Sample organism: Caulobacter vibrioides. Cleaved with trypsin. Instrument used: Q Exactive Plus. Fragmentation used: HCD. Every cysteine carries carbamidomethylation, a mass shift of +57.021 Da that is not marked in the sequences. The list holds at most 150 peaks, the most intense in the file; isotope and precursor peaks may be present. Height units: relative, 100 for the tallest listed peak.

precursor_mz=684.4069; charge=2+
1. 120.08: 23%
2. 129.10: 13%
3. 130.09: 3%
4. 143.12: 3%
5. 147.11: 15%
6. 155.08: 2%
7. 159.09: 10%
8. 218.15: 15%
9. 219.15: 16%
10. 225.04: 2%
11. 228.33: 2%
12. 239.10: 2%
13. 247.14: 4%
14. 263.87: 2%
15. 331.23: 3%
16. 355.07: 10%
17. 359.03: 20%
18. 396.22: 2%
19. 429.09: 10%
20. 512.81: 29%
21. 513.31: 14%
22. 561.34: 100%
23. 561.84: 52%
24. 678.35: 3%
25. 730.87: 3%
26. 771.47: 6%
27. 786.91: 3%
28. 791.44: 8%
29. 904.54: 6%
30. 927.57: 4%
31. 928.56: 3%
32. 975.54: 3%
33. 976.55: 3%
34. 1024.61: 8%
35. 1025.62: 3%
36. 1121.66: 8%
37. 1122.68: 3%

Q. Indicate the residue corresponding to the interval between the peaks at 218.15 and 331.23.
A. The gap equals 113.08 and corresponds to leucine or isoleucine (L/I), which has a residue mass of 113.08.

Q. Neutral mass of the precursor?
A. 1366.799 Da, where the mass equals 2 times (m/z − 1.00728).

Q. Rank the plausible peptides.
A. {"FVPPGVAQQLLAK": 0.99}

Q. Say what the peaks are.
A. 561.34 -> y11^2, 561.84 -> y11^2 iso1, 512.81 -> y10^2, 120.08 -> imm. F, 219.15 -> a2, 218.15 -> y2, 147.11 -> y1, 513.31 -> y10^2 iso1, 129.10 -> y1-H2O, 1024.61 -> y10, 1121.66 -> y11, 771.47 -> y7, 927.57 -> y9, 247.14 -> b2, 130.09 -> y1-NH3, 331.23 -> y3, 1025.62 -> y10 iso1, 1122.68 -> y11 iso1, 155.08 -> PG internal

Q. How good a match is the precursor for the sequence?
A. The calculated m/z is 684.4059, so the error is +1.4 ppm.

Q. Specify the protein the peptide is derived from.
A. Phosphopantetheine adenylyltransferase (coaD, B8GVE7), residues 147 to 159.